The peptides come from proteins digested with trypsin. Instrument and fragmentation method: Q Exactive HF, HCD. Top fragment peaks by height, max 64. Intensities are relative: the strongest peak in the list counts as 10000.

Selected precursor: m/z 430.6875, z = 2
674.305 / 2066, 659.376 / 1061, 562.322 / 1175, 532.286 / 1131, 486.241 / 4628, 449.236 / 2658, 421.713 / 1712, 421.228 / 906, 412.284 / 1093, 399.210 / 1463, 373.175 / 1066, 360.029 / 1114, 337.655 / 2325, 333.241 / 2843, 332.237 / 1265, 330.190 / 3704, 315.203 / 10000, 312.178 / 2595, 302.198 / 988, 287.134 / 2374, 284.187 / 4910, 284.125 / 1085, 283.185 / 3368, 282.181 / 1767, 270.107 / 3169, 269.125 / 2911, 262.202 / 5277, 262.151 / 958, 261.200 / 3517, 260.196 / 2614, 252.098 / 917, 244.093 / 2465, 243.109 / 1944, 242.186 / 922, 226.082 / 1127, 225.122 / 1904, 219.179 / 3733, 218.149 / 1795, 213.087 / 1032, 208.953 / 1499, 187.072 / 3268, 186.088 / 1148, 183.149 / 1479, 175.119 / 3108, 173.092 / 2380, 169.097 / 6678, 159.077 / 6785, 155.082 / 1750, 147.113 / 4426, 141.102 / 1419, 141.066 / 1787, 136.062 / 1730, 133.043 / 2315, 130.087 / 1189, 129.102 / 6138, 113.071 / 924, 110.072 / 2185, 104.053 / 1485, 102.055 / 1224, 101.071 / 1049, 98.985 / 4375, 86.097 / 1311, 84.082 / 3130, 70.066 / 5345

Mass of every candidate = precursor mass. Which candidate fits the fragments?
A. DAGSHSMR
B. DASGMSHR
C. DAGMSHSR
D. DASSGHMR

Option: C; peptide: DAGMSHSR. b and y ion matches: 6 for A, 7 for B, 9 for C and 5 for D.

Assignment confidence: confident, 99%
Fragment annotation:
mz,ion
175.119,y1
262.151,y2
399.210,y3
486.241,y4
674.305,y6
337.655,y6^2+
373.175,y7^2+
187.072,b2
244.093,b3
226.082,b3-H2O
159.077,a2
104.053,immonium M
110.072,immonium H